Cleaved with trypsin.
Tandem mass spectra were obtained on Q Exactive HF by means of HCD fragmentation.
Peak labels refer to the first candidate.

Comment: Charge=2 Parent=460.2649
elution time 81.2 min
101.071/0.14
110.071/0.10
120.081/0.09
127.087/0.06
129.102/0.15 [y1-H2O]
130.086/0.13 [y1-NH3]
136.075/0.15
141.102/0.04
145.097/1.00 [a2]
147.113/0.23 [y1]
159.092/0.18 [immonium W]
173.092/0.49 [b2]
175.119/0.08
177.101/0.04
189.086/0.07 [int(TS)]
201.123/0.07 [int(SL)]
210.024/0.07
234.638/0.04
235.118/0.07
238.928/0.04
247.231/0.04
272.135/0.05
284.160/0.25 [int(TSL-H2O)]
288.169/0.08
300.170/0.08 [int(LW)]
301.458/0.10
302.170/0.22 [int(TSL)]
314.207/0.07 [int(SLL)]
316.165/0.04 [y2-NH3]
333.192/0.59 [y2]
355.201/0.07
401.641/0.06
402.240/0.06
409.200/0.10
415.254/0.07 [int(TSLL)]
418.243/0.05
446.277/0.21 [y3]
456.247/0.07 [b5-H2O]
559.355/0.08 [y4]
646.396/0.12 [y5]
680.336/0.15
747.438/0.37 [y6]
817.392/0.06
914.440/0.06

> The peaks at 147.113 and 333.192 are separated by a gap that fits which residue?
The gap comes to 186.079. The residue that fits is tryptophan (W), residue mass 186.079.

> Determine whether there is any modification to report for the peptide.
No modification to report.

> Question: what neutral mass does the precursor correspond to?
Result 918.515 Da; calc: (m/z − 1.00728) × 2.

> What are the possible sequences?
1) TATSLLWK [0.99]

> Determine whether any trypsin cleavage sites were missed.
There are none.